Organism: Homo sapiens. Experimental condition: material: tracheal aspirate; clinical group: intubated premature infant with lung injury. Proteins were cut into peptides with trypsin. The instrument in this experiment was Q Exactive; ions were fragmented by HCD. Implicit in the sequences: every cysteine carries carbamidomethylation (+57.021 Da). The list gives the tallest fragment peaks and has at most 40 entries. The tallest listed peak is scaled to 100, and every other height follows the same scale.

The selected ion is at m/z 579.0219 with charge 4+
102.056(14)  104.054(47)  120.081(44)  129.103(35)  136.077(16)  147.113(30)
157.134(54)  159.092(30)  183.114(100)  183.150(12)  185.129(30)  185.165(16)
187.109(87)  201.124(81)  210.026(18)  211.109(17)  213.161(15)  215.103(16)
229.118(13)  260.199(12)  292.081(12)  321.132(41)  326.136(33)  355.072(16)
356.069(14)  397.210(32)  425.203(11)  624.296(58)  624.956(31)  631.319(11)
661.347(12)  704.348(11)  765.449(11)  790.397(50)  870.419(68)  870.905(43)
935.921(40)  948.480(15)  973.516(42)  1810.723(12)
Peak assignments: a1 = 102.056; immonium M = 104.054; immonium F = 120.081; y1-H2O = 129.103; y1 = 147.113; internal VD-CO = 187.109; a2 = 201.124; b2-H2O = 211.109; internal VD = 215.103; b2 = 229.118; internal MC = 292.081; b3-H2O = 326.136; b4-H2O = 425.203; y15+++ = 624.296; y11++ = 704.348; y6 = 765.449; y13++ = 790.397; y14++ = 870.419; y15++ = 935.921
Peptide: EVDVMCTAFHDNEETFLKK, probability 90%
PTMs: only the fixed ones
Elemental formula: C100H153N25O34S2
Matched intensity: 54%
Protein match: Albumin (ALB, P02768)
Position in protein: 143-161
Observed mass: 2312.058 Da
Cleavage: one end was not made by the enzyme